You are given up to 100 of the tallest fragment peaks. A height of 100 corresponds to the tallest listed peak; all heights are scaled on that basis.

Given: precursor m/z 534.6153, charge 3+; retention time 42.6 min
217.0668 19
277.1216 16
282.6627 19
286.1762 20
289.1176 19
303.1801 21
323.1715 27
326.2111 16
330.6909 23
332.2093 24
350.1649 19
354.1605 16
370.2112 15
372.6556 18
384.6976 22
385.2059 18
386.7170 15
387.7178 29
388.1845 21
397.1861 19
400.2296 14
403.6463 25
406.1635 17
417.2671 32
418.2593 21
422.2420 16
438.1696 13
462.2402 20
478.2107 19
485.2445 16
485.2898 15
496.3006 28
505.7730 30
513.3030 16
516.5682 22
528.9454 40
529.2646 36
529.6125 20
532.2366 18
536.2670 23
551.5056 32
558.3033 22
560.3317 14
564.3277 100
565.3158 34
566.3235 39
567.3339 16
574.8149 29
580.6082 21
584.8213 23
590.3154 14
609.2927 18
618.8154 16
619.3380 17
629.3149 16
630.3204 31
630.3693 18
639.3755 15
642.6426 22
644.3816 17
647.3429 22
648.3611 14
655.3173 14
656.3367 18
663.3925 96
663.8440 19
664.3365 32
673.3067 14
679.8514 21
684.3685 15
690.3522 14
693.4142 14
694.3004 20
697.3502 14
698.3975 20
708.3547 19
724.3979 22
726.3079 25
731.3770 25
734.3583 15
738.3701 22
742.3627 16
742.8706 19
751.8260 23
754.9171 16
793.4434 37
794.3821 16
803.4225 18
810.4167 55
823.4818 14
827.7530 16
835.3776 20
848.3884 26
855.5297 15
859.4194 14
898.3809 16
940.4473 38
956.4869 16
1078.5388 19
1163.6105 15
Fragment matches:
* 282.66 = y4++
* 387.72 = y6-H2O++
* 388.18 = b3-NH3+
* 397.19 = b6-NH3++
* 400.23 = y3-NH3+
* 406.16 = FEE internal
* 528.95 = precursor-NH3+++
* 564.33 = y4+
* 590.32 = y9-H2O++
* 630.32 = b5-NH3+
* 647.34 = b5+
* 655.32 = y10-NH3++
* 663.39 = y5+
* 663.84 = y10++
* 810.42 = b6+
Proposed peptide: KFEELYEVFNKR
Estimated probability: 90%
Modifications: none
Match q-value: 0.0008
Precursor neutral mass: 1600.824 Da

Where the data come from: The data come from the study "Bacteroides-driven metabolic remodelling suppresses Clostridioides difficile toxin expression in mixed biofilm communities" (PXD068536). Sample: Phocaeicola dorei CL02T00C15. Experimental condition: strain: CL02T00C15; medium: SAB+ broth. Digestion protease: trypsin. MS used: timsTOF Pro.